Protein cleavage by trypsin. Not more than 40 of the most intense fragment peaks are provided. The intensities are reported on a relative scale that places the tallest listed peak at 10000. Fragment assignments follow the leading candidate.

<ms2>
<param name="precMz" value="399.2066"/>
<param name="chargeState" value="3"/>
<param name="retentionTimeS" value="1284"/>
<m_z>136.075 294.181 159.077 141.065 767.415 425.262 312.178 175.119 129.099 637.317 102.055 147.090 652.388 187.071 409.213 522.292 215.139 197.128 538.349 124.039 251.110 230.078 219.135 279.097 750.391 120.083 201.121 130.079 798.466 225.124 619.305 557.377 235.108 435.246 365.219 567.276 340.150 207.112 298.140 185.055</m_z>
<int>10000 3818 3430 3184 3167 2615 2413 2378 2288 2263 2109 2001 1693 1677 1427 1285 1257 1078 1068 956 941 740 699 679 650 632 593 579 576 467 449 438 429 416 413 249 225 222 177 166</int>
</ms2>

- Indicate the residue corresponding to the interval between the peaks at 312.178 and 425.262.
  Here the gap is 113.084, a match for leucine or isoleucine (L/I) with its residue mass of 113.084.

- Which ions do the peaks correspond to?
  - a2, 159.08
- y6, 767.42
- y3, 425.26
- y2, 312.18
- y1, 175.12
- imm. E, 102.06
- y5, 652.39
- b2, 187.07
- y4, 538.35
- y6-NH3, 750.39

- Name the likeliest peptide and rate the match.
  GEELDNLIHR - confident

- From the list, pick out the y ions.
  y1, y2, y3, y4, y5 and y6.

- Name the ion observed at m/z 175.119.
  m/z 175.119, ion y1, the last residue (R), charge 1+.